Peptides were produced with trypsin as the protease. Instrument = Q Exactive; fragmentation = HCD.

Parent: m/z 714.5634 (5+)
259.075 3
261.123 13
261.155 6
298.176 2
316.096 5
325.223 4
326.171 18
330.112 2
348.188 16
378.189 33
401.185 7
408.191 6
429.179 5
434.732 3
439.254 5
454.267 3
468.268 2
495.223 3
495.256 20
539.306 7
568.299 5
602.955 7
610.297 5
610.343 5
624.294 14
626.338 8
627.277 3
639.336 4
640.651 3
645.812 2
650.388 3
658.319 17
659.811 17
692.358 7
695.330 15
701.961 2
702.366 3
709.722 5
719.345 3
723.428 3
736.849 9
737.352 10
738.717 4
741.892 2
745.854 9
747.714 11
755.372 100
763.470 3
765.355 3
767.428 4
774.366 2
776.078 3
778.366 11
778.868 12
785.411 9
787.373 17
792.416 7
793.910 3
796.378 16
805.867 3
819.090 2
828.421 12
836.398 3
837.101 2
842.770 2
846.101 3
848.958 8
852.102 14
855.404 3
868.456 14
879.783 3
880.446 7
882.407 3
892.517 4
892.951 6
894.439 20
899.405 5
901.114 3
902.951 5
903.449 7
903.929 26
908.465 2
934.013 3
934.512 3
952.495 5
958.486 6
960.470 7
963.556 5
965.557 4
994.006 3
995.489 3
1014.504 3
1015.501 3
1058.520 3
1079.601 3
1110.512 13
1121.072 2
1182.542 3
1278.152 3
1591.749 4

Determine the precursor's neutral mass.
(m/z − 1.00728) × 5 = 3567.781 Da.

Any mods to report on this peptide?
Yes, the peptide has oxidation on M24.

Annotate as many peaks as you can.
261.155 → y2
348.188 → y3
495.256 → y4
658.319 → y5
755.372 → y6
378.189 → y6++
868.456 → y7
434.732 → y7++
719.345 → b6
882.407 → b7
995.489 → b8
1110.512 → b9
624.294 → b10++
659.811 → b11++
695.330 → b12++
745.854 → b13++
1591.749 → b14
796.378 → b14++
894.439 → b16++
958.486 → b17++
1121.072 → b20++
747.714 → b20+++
785.411 → b21+++
828.421 → b22+++
852.102 → b23+++
901.114 → b24+++
736.849 → b13-H2O++
787.373 → b14-H2O++
836.398 → b15-NH3++
892.951 → p++++
261.123 → int PY
298.176 → int TPV
325.223 → int PVK
326.171 → int PEV
408.191 → int PYF
439.254 → int PEVL
454.267 → int VKPE
495.223 → int PYFS
568.299 → int PEVLE
639.336 → int PEVLEA
650.388 → int PVKPEV
737.352 → b13-H2O++ 13C

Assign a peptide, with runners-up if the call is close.
SDNRFVYLDHAATTPVKPEVLEAM[Oxidation]LPYFSNK
ID confidence: high
Could also be: -

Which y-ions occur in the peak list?
y2, y3, y4, y5, y6 and y7.